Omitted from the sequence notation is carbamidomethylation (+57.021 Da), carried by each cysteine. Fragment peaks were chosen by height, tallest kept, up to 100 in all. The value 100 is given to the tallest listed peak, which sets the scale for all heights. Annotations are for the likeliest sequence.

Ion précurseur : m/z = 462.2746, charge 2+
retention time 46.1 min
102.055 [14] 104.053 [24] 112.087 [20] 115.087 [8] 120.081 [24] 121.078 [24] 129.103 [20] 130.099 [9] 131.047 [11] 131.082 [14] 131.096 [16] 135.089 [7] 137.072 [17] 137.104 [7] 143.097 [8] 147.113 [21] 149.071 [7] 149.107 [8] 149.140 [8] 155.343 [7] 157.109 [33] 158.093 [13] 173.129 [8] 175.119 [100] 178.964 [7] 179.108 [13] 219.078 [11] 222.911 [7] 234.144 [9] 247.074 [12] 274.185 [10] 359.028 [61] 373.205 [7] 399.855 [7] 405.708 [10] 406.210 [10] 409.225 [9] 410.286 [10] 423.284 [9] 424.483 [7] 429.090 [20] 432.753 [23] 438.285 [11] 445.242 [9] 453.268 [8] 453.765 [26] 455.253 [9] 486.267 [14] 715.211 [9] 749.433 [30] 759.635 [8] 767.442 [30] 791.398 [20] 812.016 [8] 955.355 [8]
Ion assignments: 175.119 y1 +R, 486.267 y4 +PVD, 767.442 y7 +PAI, 438.285 b4, 749.433 b7 +PVD, 157.109 y1-H2O, 158.093 y1-NH3, 410.286 a4, 453.268 prec-H2O(2+), 453.765 prec-NH3(2+), 112.087 R-NH3 immonium
Candidates, best first:
1. RPAIPVDR	strong
Modifications: none | Molecular formula: C40H70N14O11 | Theoretical neutral mass: 922.5348 Da | Precursor error: -0.2 ppm | Share of listed intensity explained: 34% | Bond coverage: 3 of 7 | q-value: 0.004 | Protein match: F-ATPase gamma subunit (LOC112289867, A0A2K1JS31) | Species: Physcomitrium patens | Observed mass: 922.535 Da | Order not shown by the fragments: P2-I4, P5-D7

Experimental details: Sampled organism(s): Physcomitrium patens. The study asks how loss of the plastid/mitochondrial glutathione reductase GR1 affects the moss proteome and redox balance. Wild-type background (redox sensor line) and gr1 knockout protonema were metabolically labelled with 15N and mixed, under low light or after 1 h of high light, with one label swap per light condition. Conditions of this sample: material: protonema; treatment: low light; mixed genotypes: wild type background (plastid roGFP2 sensor line) and gr1 knockout. The protease here was trypsin. The instrument was Q Exactive, and the fragmentation method was HCD.